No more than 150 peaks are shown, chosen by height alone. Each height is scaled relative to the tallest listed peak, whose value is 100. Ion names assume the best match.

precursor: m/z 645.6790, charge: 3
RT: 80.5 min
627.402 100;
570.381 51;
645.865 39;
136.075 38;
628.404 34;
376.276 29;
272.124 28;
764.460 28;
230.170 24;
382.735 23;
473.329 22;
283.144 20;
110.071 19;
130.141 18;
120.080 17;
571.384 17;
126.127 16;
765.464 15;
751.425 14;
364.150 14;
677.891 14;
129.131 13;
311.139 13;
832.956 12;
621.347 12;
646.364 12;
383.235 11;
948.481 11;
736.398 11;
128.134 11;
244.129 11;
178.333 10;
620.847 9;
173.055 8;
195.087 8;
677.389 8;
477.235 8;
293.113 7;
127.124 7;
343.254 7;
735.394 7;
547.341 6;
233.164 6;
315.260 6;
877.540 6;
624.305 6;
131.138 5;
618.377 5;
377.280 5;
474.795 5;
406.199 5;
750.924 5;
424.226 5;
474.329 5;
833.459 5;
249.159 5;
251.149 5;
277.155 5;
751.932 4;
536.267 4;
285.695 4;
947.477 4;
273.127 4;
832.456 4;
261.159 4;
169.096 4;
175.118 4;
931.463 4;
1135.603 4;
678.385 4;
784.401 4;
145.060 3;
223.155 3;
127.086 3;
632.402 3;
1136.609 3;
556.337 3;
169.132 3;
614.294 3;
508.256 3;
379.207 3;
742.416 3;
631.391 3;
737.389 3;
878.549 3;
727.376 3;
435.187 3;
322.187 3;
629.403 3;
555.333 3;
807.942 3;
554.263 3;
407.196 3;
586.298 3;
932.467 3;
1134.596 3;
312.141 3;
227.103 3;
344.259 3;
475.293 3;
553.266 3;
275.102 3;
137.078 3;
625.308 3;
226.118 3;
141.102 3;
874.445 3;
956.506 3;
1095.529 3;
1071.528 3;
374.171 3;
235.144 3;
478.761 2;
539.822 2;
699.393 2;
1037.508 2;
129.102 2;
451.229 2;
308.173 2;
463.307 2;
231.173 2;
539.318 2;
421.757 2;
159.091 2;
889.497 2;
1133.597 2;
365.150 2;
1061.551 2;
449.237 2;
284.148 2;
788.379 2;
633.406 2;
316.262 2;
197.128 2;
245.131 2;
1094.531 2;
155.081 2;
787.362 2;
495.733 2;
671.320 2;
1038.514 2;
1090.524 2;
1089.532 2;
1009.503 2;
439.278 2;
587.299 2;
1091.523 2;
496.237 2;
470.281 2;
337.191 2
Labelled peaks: y1 +K(tmt) at 376.28 | y2 +P at 473.33 | y3 +P at 570.38 | y3++ at 285.70 | y4 +G at 627.40 | y5 +H at 764.46 | y5++ at 382.74 | y6 +L at 877.54 | y6++ at 439.28 | y7++ +A at 474.80 | y8++ +E at 539.32 | y9++ +Y at 620.85 | y10++ +L at 677.39 | y11++ +F at 750.92 | y12++ +Y at 832.46 | b2 +DG at 173.06 | b3 +V at 272.12 | b4 +Y at 435.19 | y11-NH3++ at 742.42 | a2 at 145.06 | a3 at 244.13 | int(GP-CO) at 127.09 | int(GP) at 155.08 | int(HG) at 195.09 | int(LH-CO) at 223.16 | int(FL-CO) at 233.16 | int(LY-CO) at 249.16 | int(LH) at 251.15 | int(FL) at 261.16 | int(YE-H2O) at 275.10 | int(LY) at 277.16 | int(YF-CO) at 283.14 | int(YE) at 293.11 | int(LHG) at 308.17 | int(YF) at 311.14 | int(ALH) at 322.19 | int(YEA) at 364.15 | int(ALHG) at 379.21 | int(LYE) at 406.20 | int(YFL) at 424.23 | int(EALH) at 451.23 | int(LYEA) at 477.24 | int(FLYE) at 553.27 | imm. H at 110.07 | imm. F at 120.08 | imm. Y at 136.08 | cleaved tag at 230.17 | reporter at 126.13 | reporter at 127.12 | reporter at 128.13 | reporter at 129.13 | reporter at 130.14 | reporter at 131.14 | imm. Y isotope at 137.08 | cleaved tag isotope at 231.17 | a3 isotope at 245.13 | b3 isotope at 273.13 | int(YF-CO) isotope at 284.15 | int(YF) isotope at 312.14 | int(YEA) isotope at 365.15 | y1 isotope at 377.28 | y5++ isotope at 383.24 | y2 isotope at 474.33 | y7++ isotope at 475.29 | y8++ isotope at 539.82 | y3 isotope at 571.38 | y9++ isotope at 621.35 | y4 isotope at 628.40 | y4 2nd isotope at 629.40 | y5 isotope at 765.46 | y6 isotope at 878.55
Possible peptides: {"DGVYFLYEALHGPPK(tmt)": 0.99}
Modifications: a TMT 6/10/11-plex tag on K15
Formula: C90[13C]4H136N19[15N]O24
Precursor mass error: +0.6 ppm
Species: Homo sapiens

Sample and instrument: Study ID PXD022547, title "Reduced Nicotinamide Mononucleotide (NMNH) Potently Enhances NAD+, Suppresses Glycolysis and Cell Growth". The sample originates from Homo sapiens. Sample details: material: cultured cells. Proteolytic enzyme: trypsin. For these measurements the instrument was Orbitrap Fusion Lumos and fragmentation was done by HCD.